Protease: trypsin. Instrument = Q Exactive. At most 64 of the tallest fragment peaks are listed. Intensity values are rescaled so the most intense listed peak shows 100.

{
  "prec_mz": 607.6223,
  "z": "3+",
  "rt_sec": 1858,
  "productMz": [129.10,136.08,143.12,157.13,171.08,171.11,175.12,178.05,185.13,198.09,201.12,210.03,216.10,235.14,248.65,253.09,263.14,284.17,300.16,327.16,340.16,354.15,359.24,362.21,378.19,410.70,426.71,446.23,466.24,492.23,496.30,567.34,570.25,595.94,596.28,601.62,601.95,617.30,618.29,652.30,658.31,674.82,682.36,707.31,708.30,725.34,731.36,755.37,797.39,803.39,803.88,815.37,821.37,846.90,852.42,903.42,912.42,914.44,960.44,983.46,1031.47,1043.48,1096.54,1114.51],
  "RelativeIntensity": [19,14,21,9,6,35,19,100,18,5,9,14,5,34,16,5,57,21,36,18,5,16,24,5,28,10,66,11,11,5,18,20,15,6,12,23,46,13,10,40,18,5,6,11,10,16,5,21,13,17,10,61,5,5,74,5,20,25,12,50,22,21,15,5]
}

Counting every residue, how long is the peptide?
Number of residues: 17.

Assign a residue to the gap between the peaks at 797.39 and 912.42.
The spacing of 115.03 matches aspartate (D), whose residue mass is 115.03.

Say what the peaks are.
[(175.12, "y1"), (359.24, "y3"), (496.30, "y4"), (248.65, "y4^2"), (567.34, "y5"), (284.17, "y5^2"), (682.36, "y6"), (797.39, "y7"), (912.42, "y8"), (983.46, "y9"), (492.23, "y9^2"), (1096.54, "y10"), (617.30, "y11^2"), (674.82, "y12^2"), (725.34, "y13^2"), (803.39, "y15^2"), (846.90, "y16^2"), (216.10, "b2"), (570.25, "b11^2"), (198.09, "b2-H2O"), (707.31, "b7-H2O"), (708.30, "b7-NH3"), (354.15, "b7-H2O^2"), (821.37, "b8-NH3"), (410.70, "b8-H2O^2"), (815.37, "b16-NH3^2"), (601.62, "parent-H2O^3"), (601.95, "parent-NH3^3")]

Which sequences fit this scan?
QSGVTDHLADDDAHALR, probability 99%
Probable co-eluting peptide: VAEVYGEYQR/2 at m/z 607.29, with b2 171.11, b3 300.16, y3 466.24, y5 652.30, y8 1043.48, y9 1114.51